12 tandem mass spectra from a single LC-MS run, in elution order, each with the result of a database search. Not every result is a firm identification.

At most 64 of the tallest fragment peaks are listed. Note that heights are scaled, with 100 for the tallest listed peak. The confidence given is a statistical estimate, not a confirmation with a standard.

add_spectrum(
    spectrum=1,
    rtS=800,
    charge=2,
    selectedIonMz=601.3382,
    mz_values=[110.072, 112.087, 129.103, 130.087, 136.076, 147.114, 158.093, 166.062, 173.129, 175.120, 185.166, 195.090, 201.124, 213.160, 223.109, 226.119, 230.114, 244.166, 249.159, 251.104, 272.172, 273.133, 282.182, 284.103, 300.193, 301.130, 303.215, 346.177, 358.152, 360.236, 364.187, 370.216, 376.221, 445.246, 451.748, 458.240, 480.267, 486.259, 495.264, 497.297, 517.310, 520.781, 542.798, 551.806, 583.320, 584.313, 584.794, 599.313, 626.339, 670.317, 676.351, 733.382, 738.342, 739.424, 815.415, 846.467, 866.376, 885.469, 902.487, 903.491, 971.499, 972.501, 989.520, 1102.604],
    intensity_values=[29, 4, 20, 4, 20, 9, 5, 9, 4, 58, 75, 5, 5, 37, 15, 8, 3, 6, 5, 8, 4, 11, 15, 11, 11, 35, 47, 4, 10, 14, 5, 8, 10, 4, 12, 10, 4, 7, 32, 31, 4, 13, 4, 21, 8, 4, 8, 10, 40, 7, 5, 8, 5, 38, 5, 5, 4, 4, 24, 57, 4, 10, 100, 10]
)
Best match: VLSYIEHGKR
Reliability: 99%
Peak identities: 110.07 -> Imm-H | 112.09 -> Imm-R-NH3 | 136.08 -> Imm-Y | 158.09 -> y1-NH3+ | 173.13 -> int(LS-CO) | 175.12 -> y1+ | 185.17 -> a2+ | 195.09 -> int(HG) | 201.12 -> int(LS) | 213.16 -> b2+ | 223.11 -> int(SY-CO) | 251.10 -> int(SY) | 282.18 -> b3-H2O+ | 300.19 -> b3+ | 303.22 -> y2+ | 346.18 -> int(LSY-H2O) | 360.24 -> y3+ | 364.19 -> int(LSY) | 370.22 -> y6++ | 445.25 -> b4-H2O+ | 451.75 -> y7++ | 480.27 -> y4-NH3+ | 486.26 -> y8-H2O++ | 495.26 -> y8++ | 497.30 -> y4+ | 542.80 -> y9-H2O++ | 551.81 -> y9++ | 626.34 -> y5+ | 739.42 -> y6+ | 885.47 -> y7-NH3+ | 902.49 -> y7+ | 972.50 -> y8-NH3+ | 989.52 -> y8+ | 1102.60 -> y9+
Probable co-eluting peptide: YHGLTDVDKR/2 at m/z 602.31, with 301.13 -> b2+ | 358.15 -> b3+ | 517.31 -> y4+ | 733.38 -> y6+ | 846.47 -> y7+ | 903.49 -> y8+

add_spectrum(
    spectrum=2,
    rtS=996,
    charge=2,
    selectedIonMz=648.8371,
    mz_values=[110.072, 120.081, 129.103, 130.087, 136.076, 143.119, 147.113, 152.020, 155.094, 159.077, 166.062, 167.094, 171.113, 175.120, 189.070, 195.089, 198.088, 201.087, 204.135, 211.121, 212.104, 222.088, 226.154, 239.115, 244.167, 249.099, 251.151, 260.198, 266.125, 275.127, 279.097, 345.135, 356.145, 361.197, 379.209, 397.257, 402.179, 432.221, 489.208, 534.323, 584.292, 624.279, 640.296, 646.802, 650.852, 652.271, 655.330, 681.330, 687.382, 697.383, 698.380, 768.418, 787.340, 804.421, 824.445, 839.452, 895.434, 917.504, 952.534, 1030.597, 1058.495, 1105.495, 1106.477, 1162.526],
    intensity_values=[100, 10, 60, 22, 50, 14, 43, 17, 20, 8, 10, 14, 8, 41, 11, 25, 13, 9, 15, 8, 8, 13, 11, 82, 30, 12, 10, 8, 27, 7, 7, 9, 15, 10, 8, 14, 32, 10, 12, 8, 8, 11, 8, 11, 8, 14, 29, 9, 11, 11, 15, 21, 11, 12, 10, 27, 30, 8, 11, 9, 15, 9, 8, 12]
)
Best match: GSAELAIATHNGR
Reliability: 99%
Peak identities: 110.07 -> Imm-H | 175.12 -> y1+ | 198.09 -> b3-H2O+ | 584.29 -> y5+ | 655.33 -> y6+ | 768.42 -> y7+ | 839.45 -> y8+ | 952.53 -> y9+

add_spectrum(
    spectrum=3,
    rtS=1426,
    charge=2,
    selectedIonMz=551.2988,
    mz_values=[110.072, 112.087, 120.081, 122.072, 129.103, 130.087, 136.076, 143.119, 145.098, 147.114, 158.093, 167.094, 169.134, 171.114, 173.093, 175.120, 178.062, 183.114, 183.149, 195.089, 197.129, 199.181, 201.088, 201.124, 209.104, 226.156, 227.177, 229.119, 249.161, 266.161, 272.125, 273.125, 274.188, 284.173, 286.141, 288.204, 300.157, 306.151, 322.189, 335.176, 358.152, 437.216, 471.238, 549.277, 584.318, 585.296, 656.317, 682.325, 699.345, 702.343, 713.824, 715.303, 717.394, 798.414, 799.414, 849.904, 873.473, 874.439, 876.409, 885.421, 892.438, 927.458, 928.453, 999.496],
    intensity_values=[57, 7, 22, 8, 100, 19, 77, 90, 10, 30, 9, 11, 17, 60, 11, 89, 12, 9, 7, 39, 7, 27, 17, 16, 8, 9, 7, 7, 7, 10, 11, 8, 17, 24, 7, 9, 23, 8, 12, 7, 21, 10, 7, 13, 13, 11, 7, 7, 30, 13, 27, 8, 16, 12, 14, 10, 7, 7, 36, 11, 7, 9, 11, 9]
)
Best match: IDGVSSTPAVR
Reliability: 90%
Peak identities: 112.09 -> Imm-R-NH3 | 158.09 -> y1-NH3+ | 175.12 -> y1+ | 201.12 -> a2+ | 229.12 -> b2+ | 274.19 -> y2+ | 286.14 -> b3+ | 717.39 -> y7+

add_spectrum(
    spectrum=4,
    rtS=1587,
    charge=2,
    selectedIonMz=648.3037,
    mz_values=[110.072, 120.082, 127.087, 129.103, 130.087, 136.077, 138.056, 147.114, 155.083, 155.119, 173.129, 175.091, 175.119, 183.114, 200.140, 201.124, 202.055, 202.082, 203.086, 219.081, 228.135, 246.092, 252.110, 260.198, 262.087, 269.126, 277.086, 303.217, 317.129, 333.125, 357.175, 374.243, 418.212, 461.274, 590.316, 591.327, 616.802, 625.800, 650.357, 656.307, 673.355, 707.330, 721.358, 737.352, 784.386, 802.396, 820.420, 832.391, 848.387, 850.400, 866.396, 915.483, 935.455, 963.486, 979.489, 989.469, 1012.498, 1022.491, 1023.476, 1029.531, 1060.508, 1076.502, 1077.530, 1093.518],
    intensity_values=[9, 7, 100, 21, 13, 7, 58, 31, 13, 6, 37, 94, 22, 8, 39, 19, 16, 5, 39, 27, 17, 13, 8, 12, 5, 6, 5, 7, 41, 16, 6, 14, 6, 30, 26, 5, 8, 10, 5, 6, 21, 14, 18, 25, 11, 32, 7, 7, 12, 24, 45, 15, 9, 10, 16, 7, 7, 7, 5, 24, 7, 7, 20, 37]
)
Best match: AMNLEM[+15.9949]ESNLK
Reliability: 50%
Alternative assignments: AM[+15.9949]NLEMESNLK (45%)
The fragments leave the site open.
Peak identities, taking the likeliest candidate: 129.10 -> y1-H2O+ | 130.09 -> y1-NH3+ | 147.11 -> y1+ | 175.09 -> a2+ | 203.09 -> b2+ | 260.20 -> y2+ | 317.13 -> b3+ | 357.18 -> int(NLE) | 374.24 -> y3+ | 461.27 -> y4+ | 590.32 -> y5+ | 673.36 -> y6-CH4SO+ | 737.35 -> y6+ | 802.40 -> y7-CH4SO+ | 848.39 -> y7-H2O+ | 866.40 -> y7+ | 915.48 -> y8-CH4SO+ | 979.49 -> y8+ | 1029.53 -> y9-CH4SO+ | 1076.50 -> y9-NH3+ | 1093.52 -> y9+

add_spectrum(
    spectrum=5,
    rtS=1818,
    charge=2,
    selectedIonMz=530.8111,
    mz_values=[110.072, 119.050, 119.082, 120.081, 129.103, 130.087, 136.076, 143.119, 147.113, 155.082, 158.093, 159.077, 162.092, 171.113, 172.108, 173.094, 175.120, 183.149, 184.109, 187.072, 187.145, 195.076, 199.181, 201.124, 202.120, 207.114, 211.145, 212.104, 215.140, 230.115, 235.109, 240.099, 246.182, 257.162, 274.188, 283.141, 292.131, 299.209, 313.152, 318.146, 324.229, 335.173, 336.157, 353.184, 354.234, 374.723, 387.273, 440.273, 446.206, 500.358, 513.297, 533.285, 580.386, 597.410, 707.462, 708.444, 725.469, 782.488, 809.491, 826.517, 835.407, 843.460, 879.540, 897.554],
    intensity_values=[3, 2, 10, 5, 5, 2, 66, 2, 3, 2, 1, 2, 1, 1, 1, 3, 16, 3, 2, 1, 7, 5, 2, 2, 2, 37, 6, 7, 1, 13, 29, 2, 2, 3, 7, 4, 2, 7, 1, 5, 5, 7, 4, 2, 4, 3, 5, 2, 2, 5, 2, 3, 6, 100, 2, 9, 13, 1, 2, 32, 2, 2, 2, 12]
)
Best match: YATQPLIVR
Reliability: 99%
Peak identities: 136.08 -> Imm-Y | 155.08 -> int(AT-H2O) | 158.09 -> y1-NH3+ | 173.09 -> int(AT) | 175.12 -> y1+ | 183.15 -> int(PL-CO) | 202.12 -> int(TQ-CO) | 207.11 -> a2+ | 211.15 -> int(PL) | 212.10 -> int(TQ-H2O) | 230.12 -> int(TQ) | 235.11 -> b2+ | 257.16 -> y2-NH3+ | 274.19 -> y2+ | 299.21 -> y5++ | 318.15 -> b3-H2O+ | 324.23 -> int(PLI) | 336.16 -> b3+ | 387.27 -> y3+ | 440.27 -> y8-H2O++ | 446.21 -> b4-H2O+ | 500.36 -> y4+ | 580.39 -> y5-NH3+ | 597.41 -> y5+ | 708.44 -> y6-NH3+ | 725.47 -> y6+ | 809.49 -> y7-NH3+ | 826.52 -> y7+ | 879.54 -> y8-H2O+ | 897.55 -> y8+

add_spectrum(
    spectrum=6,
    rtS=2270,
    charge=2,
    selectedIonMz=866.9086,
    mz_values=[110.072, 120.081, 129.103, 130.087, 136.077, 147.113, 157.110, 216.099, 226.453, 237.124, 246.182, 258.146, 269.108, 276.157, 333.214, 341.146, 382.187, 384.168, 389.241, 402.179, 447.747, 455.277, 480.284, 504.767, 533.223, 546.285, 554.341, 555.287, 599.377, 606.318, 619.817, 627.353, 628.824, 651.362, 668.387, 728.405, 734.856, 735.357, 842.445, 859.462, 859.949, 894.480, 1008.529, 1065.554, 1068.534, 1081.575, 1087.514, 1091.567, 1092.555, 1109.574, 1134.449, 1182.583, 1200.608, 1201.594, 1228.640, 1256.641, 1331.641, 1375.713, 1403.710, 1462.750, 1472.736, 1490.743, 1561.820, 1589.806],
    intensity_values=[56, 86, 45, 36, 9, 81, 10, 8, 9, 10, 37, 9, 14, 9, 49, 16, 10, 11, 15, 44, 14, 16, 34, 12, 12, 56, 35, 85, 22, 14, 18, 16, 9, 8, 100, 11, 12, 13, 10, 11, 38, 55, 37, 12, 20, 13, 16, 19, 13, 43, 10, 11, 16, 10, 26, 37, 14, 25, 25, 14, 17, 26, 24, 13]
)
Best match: TYHMIDEDEPILEK
Reliability: 99%
Peak identities: 110.07 -> Imm-H | 129.10 -> y1-H2O+ | 130.09 -> y1-NH3+ | 136.08 -> Imm-Y | 147.11 -> y1+ | 237.12 -> a2+ | 258.15 -> y2-H2O+ | 276.16 -> y2+ | 384.17 -> b3-H2O+ | 389.24 -> y3+ | 402.18 -> b3+ | 533.22 -> b4+ | 599.38 -> y5+ | 734.86 -> y12++ | 735.36 -> y12++ isotope | 1087.51 -> y9+ | 1134.45 -> b9+ | 1182.58 -> y10-H2O+ | 1200.61 -> y10+ | 1331.64 -> y11+

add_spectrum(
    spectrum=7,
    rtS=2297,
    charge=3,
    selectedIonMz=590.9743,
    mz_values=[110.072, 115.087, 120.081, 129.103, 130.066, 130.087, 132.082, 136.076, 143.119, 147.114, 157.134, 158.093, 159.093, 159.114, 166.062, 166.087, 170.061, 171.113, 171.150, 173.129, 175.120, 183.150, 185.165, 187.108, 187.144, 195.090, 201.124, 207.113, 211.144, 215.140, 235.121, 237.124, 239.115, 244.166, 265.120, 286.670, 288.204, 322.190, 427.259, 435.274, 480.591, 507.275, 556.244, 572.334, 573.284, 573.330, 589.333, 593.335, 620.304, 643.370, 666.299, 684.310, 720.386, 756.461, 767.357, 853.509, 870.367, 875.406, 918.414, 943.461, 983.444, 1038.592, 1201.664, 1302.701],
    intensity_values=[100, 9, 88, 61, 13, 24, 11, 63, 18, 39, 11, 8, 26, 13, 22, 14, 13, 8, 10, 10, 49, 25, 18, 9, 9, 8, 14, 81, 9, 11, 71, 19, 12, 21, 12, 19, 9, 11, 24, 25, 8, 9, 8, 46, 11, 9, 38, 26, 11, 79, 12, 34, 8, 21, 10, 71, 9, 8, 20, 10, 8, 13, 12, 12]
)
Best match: SFPHTYGQPLAHFLR
Reliability: 99%
Peak identities: 110.07 -> Imm-H | 120.08 -> Imm-F | 136.08 -> Imm-Y | 158.09 -> y1-NH3+ | 175.12 -> y1+ | 183.15 -> int(PL-CO) | 207.11 -> a2+ | 211.14 -> int(PL) | 235.12 -> int(PH) | 237.12 -> int(TY-CO) | 239.12 -> int(HT) | 265.12 -> int(TY) | 286.67 -> y4++ | 288.20 -> y2+ | 322.19 -> y5++ | 427.26 -> y7++ | 435.27 -> y3+ | 480.59 -> y12+++ | 572.33 -> y4+ | 643.37 -> y5+ | 684.31 -> int(PHTYGQ) | 720.39 -> y12++ | 756.46 -> y6+ | 853.51 -> y7+ | 918.41 -> b8+ | 1038.59 -> y9+ | 1201.66 -> y10+ | 1302.70 -> y11+

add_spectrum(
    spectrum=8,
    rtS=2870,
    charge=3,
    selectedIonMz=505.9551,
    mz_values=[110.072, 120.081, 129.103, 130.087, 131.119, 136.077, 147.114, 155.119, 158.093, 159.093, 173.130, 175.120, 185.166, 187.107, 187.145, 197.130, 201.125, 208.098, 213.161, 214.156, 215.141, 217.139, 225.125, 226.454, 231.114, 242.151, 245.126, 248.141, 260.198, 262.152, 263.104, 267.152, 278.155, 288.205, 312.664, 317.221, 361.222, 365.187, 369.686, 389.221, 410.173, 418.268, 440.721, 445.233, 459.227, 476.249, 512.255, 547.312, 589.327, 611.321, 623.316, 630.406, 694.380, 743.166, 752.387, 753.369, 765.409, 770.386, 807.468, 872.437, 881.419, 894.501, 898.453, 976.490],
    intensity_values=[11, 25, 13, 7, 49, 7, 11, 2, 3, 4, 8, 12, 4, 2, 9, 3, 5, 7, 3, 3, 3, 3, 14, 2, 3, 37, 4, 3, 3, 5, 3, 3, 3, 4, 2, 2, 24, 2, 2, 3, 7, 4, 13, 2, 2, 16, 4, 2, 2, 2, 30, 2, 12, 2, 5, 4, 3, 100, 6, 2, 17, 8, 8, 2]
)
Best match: TLIVLSHYLETAR
Reliability: 90%
Peak identities: 110.07 -> Imm-H | 136.08 -> Imm-Y | 158.09 -> y1-NH3+ | 175.12 -> y1+ | 187.15 -> a2+ | 197.13 -> b2-H2O+ | 215.14 -> b2+ | 445.23 -> y7++ | 459.23 -> y4-NH3+ | 476.25 -> y4+ | 589.33 -> y5+ | 872.44 -> y7-NH3+ | 976.49 -> y8+

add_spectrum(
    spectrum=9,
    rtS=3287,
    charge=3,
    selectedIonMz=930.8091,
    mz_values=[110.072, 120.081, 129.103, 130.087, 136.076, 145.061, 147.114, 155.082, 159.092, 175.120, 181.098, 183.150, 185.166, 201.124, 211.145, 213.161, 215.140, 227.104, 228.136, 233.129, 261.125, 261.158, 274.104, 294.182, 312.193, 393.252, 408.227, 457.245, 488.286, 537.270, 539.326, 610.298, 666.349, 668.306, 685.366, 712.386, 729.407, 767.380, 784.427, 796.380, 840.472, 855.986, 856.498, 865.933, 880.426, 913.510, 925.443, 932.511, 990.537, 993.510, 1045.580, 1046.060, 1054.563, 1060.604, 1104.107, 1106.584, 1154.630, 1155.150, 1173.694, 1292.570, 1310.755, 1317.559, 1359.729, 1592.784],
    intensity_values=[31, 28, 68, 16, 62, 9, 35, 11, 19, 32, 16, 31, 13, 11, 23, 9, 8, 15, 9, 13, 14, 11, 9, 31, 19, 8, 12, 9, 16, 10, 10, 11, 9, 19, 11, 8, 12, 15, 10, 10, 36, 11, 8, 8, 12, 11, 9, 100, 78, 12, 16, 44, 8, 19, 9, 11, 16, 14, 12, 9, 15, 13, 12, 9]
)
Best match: LRVDGNGKPYVTDNSNYIVDLYFK
Reliability: 90%
Peak identities: 120.08 -> Imm-F | 129.10 -> y1-H2O+ | 130.09 -> y1-NH3+ | 136.08 -> Imm-Y | 147.11 -> y1+ | 294.18 -> y2+ | 457.25 -> y3+ | 488.29 -> int(KPYV) | 685.37 -> y5+ | 712.39 -> b7+ | 784.43 -> y6+ | 796.38 -> y13++ | 840.47 -> b8+ | 865.93 -> b16++

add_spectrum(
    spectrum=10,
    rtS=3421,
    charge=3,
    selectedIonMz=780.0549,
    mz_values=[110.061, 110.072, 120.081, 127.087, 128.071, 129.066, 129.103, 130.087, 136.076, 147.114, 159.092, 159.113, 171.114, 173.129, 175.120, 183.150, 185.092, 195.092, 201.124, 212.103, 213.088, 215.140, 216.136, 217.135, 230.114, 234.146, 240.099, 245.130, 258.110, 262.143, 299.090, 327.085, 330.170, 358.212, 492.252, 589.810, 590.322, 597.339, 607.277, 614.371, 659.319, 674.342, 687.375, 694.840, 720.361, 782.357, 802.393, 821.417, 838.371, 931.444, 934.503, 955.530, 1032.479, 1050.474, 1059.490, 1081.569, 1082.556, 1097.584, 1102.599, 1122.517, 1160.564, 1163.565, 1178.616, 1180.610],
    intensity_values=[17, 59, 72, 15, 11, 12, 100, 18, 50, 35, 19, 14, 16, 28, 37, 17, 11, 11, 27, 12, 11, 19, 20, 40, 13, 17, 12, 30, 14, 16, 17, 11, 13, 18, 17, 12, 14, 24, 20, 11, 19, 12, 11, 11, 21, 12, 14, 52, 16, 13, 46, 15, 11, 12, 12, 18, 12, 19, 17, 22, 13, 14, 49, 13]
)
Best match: SKSELEQEQTPFLTLDMVDK
Reliability: 99%
Peak identities: 120.08 -> Imm-F | 129.10 -> y1-H2O+ | 130.09 -> y1-NH3+ | 147.11 -> y1+ | 216.14 -> b2+ | 262.14 -> y2+ | 330.17 -> int(SEL) | 358.21 -> int(PFL) | 492.25 -> y4+ | 589.81 -> y10++ | 607.28 -> y5+ | 674.34 -> b6+ | 687.38 -> int(PFLTLD) | 720.36 -> y6+ | 802.39 -> b7+ | 821.42 -> y7+ | 931.44 -> b8+ | 934.50 -> y8+ | 1059.49 -> b9+ | 1081.57 -> y9+ | 1160.56 -> b10+ | 1178.62 -> y10+

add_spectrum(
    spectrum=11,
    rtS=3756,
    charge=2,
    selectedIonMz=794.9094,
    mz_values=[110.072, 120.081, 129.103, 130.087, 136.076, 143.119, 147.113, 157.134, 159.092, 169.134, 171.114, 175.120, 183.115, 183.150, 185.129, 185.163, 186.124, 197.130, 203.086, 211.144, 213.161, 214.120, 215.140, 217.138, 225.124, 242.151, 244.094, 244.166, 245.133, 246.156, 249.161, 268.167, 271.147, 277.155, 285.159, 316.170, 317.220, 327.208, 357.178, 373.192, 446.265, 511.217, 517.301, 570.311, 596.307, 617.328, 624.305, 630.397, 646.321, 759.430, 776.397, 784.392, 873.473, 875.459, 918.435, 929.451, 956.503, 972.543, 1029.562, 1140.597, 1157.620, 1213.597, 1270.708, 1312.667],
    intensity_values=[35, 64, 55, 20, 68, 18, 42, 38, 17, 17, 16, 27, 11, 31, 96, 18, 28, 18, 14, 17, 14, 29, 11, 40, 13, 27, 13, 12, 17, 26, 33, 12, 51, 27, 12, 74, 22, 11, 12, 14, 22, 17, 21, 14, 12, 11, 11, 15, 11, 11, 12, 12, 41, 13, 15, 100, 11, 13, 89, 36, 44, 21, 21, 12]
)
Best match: IYVGNIPWGIDDAR
Reliability: 90%
Peak identities: 136.08 -> Imm-Y | 159.09 -> Imm-W | 175.12 -> y1+ | 246.16 -> y2+ | 249.16 -> a2+ | 277.16 -> b2+ | 646.32 -> y6+ | 929.45 -> y8+ | 1213.60 -> y11+ | 1312.67 -> y12+
Probable co-eluting peptide: LAMLQGVNELAEAVK/2 at m/z 793.44, with 147.11 -> y1+ | 185.13 -> b2+ | 316.17 -> b3+ | 317.22 -> y3+ | 446.27 -> y4+ | 517.30 -> y5+ | 759.43 -> y7+ | 873.47 -> y8+ | 972.54 -> y9+ | 1029.56 -> y10+ | 1157.62 -> y11+ | 1270.71 -> y12+

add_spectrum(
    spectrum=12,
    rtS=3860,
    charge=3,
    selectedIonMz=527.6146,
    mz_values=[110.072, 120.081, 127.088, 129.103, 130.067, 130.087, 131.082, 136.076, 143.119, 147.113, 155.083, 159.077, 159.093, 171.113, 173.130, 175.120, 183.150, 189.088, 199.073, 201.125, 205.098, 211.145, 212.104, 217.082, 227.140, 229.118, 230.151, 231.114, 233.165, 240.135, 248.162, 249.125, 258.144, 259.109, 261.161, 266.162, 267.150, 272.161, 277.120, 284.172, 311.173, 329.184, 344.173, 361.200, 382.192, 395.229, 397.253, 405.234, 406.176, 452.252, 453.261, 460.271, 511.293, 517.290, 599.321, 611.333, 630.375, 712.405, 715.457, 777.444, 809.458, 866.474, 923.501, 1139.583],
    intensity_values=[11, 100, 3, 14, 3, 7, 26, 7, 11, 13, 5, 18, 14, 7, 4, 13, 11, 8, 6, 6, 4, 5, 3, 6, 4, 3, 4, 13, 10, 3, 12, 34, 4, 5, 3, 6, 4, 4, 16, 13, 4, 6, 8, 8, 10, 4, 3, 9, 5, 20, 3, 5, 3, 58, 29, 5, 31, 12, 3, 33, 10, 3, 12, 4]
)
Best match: SALGLSEGGPLFGFTK
Reliability: 99%
Peak identities: 120.08 -> Imm-F | 127.09 -> int(GP-CO) | 129.10 -> y1-H2O+ | 130.09 -> y1-NH3+ | 131.08 -> a2+ | 143.12 -> int(LG-CO) | 147.11 -> y1+ | 155.08 -> int(GP) | 159.08 -> b2+ | 171.11 -> int(LG) | 173.13 -> int(LS-CO) | 183.15 -> int(PL-CO) | 189.09 -> int(SE-CO) | 199.07 -> int(SE-H2O) | 201.13 -> int(LS) | 205.10 -> int(FG) | 211.15 -> int(PL) | 212.10 -> int(GGP) | 217.08 -> int(SE) | 230.15 -> y2-H2O+ | 231.11 -> int(FT-H2O) | 233.17 -> int(LF-CO) | 240.14 -> int(GLS-H2O) | 248.16 -> y2+ | 249.13 -> int(FT) | 258.14 -> int(GLS) | 261.16 -> int(LF) | 272.16 -> b3+ | 311.17 -> b4-H2O+ | 329.18 -> b4+ | 395.23 -> y3+ | 405.23 -> y7++ | 452.25 -> y4+ | 511.29 -> b6-H2O+ | 599.32 -> y5+ | 712.41 -> y6+ | 809.46 -> y7+ | 866.47 -> y8+ | 923.50 -> y9+ | 1139.58 -> y11+

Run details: Enzyme: trypsin. Fragmentation: HCD.